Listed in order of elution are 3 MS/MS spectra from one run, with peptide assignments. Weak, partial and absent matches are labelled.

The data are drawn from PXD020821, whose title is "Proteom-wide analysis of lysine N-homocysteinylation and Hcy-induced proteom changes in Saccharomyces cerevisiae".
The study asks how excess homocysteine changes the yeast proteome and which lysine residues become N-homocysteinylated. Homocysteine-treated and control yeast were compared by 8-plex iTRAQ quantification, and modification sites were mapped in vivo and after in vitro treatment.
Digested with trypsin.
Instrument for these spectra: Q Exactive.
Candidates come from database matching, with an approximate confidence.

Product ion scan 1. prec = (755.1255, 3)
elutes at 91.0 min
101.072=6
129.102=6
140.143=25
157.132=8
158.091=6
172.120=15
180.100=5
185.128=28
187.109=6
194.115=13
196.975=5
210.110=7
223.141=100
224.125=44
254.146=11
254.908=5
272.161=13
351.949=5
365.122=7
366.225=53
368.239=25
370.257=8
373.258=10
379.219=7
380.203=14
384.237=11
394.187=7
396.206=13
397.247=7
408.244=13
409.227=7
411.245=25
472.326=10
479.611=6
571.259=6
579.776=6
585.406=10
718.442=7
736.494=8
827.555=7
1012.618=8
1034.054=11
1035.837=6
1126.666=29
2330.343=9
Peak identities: 373.258 -> y(3) +VVR; 472.326 -> y(4) +V; 585.406 -> y(5) +I; 827.555 -> y(6) +K[+114.0429]; 1012.618 -> y(8) +GQ; 1126.666 -> y(9) +N; 185.128 -> b(2) +LA; 272.161 -> b(3) +S; 158.091 -> y(1)-NH3; 254.146 -> b(3)-H2O; 157.132 -> a(2); 101.072 -> Q immonium
First choice: LASVVAK[+114.0429]QLLNGQK[+114.0429]IVVVR
Conf.: outside chance, 35%

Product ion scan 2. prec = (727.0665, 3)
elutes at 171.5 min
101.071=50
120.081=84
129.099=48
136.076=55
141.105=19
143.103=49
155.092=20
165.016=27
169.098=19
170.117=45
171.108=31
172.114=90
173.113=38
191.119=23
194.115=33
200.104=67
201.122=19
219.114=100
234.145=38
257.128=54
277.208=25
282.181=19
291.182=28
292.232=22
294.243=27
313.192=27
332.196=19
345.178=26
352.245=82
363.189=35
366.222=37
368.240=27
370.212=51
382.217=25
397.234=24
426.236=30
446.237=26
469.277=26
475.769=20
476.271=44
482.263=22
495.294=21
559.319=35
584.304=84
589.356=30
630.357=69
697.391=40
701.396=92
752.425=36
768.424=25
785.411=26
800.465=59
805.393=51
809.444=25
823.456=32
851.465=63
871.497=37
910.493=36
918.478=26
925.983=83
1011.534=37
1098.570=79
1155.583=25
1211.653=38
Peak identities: 234.145 -> y(2) +SK; 363.189 -> y(3) +E; 476.271 -> y(4) +I; 589.356 -> y(5) +L; 752.425 -> y(6) +Y; 823.456 -> y(7) +A; 910.493 -> y(8) +S; 1011.534 -> y(9) +T; 1098.570 -> y(10) +S; 1211.653 -> y(11) +L; 200.104 -> b(2) +[+57.0215]-AA; 257.128 -> b(3) +G; 370.212 -> b(4) +L; 469.277 -> b(5) +V; 584.304 -> b(6) +D; 697.391 -> b(7) +I; 768.424 -> b(8) +A; 345.178 -> y(3)-H2O; 851.465 -> b(9)-H2O; 101.071 -> a(1); 136.076 -> Y immonium
First choice: [+57.0215]-AAGLVDIATVLSTSAYLIESK
Conf.: favoured, 75%

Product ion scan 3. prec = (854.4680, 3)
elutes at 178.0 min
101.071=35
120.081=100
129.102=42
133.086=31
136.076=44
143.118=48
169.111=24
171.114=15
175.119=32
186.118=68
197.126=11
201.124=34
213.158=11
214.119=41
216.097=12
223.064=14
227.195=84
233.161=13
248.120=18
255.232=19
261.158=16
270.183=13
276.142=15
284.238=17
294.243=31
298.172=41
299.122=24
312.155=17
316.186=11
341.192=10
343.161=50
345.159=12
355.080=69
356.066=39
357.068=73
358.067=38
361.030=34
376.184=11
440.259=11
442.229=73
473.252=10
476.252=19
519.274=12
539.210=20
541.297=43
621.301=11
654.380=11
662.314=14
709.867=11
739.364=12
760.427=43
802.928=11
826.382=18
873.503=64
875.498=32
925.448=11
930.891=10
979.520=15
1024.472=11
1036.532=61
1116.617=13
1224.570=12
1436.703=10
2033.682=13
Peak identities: 341.192 -> y(2) +H[+57.0215]K; 440.259 -> y(3) +V; 739.364 -> y(6) +PSD; 1036.532 -> y(9) +PIS; 316.186 -> b(3) +TTI; 129.102 -> y(1)-H2O; 709.867 -> y(13)-H2O++; 298.172 -> b(3)-H2O
First choice: TTIVVVAEGAIAADLTPISPSDVH[+57.0215]K
Conf.: uncertain, 40%